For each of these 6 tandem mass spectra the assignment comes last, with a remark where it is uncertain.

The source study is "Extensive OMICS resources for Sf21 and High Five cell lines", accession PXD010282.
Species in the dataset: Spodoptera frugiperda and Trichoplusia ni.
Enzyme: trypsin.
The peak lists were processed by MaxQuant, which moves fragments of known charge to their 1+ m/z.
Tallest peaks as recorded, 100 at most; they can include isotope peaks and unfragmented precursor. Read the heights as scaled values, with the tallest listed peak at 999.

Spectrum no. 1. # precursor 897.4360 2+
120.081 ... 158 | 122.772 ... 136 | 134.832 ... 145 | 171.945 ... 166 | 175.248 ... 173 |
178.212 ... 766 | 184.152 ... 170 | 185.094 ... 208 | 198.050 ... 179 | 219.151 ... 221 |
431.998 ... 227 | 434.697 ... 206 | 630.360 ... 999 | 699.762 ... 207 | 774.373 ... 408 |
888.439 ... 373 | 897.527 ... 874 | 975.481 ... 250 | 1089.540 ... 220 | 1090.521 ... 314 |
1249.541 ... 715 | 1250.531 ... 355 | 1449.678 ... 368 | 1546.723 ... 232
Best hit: VFPSLC[+57.0215]NSEEPSSAIR picked at isotope +1 (confidence 90%)
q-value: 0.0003; Residues the ladder does not order: V1-F2, S4-L5, P11-R16
Annotation: 120.08 (imm F); 185.09 (int. PS); 219.15 (a2); 630.36 (y6); 888.44 (y8); 975.48 (y9); 1089.54 (y10); 1249.54 (y11); 1449.68 (y13); 1546.72 (y14)

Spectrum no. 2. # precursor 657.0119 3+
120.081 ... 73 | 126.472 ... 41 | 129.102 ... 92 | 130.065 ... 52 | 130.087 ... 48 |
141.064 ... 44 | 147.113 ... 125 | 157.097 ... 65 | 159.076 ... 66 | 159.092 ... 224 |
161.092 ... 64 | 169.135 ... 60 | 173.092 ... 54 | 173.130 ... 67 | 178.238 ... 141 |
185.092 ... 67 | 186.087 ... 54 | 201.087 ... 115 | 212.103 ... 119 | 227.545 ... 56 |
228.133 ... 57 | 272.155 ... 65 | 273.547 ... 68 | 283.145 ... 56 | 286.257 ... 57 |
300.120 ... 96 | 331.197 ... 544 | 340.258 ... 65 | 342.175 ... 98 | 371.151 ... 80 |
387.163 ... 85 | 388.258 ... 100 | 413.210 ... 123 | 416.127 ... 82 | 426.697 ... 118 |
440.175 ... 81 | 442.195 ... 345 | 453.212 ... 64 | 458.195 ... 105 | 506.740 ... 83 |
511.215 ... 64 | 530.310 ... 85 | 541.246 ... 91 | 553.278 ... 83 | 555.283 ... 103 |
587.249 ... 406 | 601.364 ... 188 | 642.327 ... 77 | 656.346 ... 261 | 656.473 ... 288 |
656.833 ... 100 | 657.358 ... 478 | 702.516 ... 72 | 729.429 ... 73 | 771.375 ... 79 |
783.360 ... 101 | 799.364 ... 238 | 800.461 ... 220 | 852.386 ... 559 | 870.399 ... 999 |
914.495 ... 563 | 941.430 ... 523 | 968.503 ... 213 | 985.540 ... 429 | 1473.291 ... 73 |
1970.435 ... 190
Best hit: WAEAEPVSIANAQNVQLK picked at isotope +1 (confidence 99%)
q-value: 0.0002; Protein match: Mitotic spindle assembly checkpoint protein MAD2A (LOC113502292, A0A7E5WFY1); Residues the ladder does not order: W1-E3, P6-V7, N14-V15, Q16-L17
Annotation: 129.10 (y1-H2O); 130.09 (y1-NH3); 147.11 (y1); 159.09 (imm W); 173.09 (int. AE-CO); 186.09 (int. AN); 201.09 (int. AE); 228.13 (int. VQ); 342.18 (int. QNV); 387.16 (b3); 388.26 (y3); 413.21 (int. AQNV); 458.20 (b4); 587.25 (b5); 601.36 (y5); 729.43 (y6); 783.36 (b7); 800.46 (y7); 852.39 (b8-H2O); 870.40 (b8); 914.50 (y8); 968.50 (y9-NH3); 985.54 (y9)

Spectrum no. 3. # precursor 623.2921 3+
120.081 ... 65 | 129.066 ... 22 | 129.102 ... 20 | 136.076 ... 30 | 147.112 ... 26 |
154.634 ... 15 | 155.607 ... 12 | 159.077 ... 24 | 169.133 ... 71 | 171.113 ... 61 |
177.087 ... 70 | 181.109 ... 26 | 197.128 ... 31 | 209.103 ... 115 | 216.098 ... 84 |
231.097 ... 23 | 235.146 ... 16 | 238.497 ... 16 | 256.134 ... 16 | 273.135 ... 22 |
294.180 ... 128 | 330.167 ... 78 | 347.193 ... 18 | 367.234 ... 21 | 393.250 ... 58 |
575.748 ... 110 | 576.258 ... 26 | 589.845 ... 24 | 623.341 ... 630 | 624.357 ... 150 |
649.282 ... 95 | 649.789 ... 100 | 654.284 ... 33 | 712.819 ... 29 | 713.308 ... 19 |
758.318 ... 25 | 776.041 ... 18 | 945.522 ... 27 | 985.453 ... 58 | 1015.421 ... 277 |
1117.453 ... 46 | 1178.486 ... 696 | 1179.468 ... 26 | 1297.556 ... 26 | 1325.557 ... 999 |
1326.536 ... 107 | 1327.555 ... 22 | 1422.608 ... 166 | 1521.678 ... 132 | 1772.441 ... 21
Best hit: HAPDIHNDDYFPVLGAS (confidence 90%)
Precursor error: +0.4 ppm; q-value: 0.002; Residues the ladder does not order: H1-A2, P3-D9, L14-G15, A16-S17
Annotation: 120.08 (imm F); 129.07 (int. GA); 136.08 (imm Y); 159.08 (y2-H2O); 169.13 (int. PV-CO); 171.11 (int. LG); 177.09 (y2); 181.11 (a2); 197.13 (int. PV); 209.10 (b2); 216.10 (y3-H2O); 347.19 (y4); 367.23 (int. PVLG); 1015.42 (b9); 1178.49 (b10); 1297.56 (a11); 1325.56 (b11); 1422.61 (b12); 1521.68 (b13)

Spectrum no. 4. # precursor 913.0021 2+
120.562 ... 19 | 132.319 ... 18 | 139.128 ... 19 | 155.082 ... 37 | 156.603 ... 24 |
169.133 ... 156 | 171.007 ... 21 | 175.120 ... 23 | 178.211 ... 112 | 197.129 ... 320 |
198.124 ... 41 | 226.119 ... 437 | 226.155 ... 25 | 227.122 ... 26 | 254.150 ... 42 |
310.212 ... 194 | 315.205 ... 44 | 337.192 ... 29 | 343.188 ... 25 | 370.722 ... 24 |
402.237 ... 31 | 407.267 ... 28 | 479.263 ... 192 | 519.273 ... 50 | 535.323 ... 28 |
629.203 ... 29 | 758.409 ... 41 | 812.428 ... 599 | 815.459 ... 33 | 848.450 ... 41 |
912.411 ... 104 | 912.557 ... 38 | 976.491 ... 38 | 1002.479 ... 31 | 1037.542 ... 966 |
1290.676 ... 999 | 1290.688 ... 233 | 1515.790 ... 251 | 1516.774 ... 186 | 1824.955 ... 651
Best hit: PVLPQPGVPQPGGQASPAK (confidence 90%)
Precursor error: +0.1 ppm; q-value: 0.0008; Residues the ladder does not order: P1-V2, P6-V8, P9-Q10, P11-A15, P17-K19
Annotation: 155.08 (int. PG); 169.13 (a2); 197.13 (b2); 198.12 (int. PQ-CO); 226.12 (int. PQ); 227.12 (int. PQ isotope); 254.15 (int. PGV); 310.21 (b3); 315.21 (y3); 402.24 (y4); 407.27 (b4); 479.26 (int. PQPGV); 519.27 (y11++); 535.32 (b5); 758.41 (y16++); 812.43 (y9); 1037.54 (y11); 1290.68 (y14); 1515.79 (y16)

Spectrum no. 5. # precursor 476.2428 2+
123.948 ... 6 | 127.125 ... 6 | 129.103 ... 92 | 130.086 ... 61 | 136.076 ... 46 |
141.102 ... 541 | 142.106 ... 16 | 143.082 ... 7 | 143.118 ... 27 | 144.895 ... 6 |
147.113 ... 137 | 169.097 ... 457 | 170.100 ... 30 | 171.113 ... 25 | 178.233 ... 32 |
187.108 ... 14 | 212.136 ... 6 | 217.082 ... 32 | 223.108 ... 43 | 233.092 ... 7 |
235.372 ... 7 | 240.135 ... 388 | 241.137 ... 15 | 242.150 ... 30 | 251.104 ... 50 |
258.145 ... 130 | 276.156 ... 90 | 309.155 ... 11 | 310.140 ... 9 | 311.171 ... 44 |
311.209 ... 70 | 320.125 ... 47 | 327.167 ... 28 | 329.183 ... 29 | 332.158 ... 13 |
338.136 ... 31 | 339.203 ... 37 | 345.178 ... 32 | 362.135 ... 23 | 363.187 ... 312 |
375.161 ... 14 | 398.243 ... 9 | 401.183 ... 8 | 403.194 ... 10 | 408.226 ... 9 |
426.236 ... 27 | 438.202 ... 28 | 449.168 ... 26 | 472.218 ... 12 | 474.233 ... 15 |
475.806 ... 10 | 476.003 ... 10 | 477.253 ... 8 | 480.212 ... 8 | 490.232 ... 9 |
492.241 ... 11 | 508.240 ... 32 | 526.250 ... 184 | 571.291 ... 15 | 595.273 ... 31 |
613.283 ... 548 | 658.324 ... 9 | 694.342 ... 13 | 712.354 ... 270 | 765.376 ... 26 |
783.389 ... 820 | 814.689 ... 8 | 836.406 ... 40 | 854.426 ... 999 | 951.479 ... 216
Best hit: PAAVSYSEK (confidence 99%)
Precursor error: +0.1 ppm; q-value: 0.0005; Protein match: ubiquitinyl hydrolase 1 (LOC113501340, A0A7E5WC24); Residues the ladder does not order: none
Annotation: 129.10 (y1-H2O); 130.09 (y1-NH3); 136.08 (imm Y); 141.10 (a2); 142.11 (a2 isotope); 143.08 (int. AA); 143.12 (int. AV-CO); 147.11 (y1); 169.10 (b2); 170.10 (b2 isotope); 171.11 (int. AV); 187.11 (int. VS); 217.08 (int. SE); 223.11 (int. SY-CO); 233.09 (int. SY-H2O); 240.14 (b3); 241.14 (b3 isotope); 242.15 (int. AAV); 251.10 (int. SY); 258.15 (y2-H2O); 276.16 (y2); 311.21 (a4); 320.13 (int. SYS-H2O); 329.18 (int. AAVS); 338.14 (int. SYS); 339.20 (b4); 345.18 (y3-H2O); 363.19 (y3); 398.24 (a5); 408.23 (b5-H2O); 426.24 (b5); 508.24 (y4-H2O); 526.25 (y4); 571.29 (b6-H2O); 595.27 (y5-H2O); 613.28 (y5); 658.32 (b7-H2O); 694.34 (y6-H2O); 712.35 (y6); 765.38 (y7-H2O); 783.39 (y7); 854.43 (y8); 951.48 (p)

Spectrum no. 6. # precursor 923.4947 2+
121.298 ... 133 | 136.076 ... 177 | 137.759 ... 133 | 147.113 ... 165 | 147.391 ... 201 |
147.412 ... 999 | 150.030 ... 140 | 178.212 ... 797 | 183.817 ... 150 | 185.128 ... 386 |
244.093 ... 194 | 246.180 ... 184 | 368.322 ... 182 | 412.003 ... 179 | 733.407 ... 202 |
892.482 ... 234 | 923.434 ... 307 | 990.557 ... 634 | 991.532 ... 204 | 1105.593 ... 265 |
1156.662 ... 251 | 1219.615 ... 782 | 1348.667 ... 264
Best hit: IAVTLENN[+0.9840]GSLGDTLTVK (confidence 75%) / IAVTLEN[+0.9840]NGSLGDTLTVK (confidence 5%) / none of these (confidence 20%)
Annotation for the first candidate: 147.11 (y1); 185.13 (b2); 244.09 (int. EN); 246.18 (y2); 733.41 (y7); 990.56 (y10); 1105.59 (y11); 1219.62 (y12); 1348.67 (y13)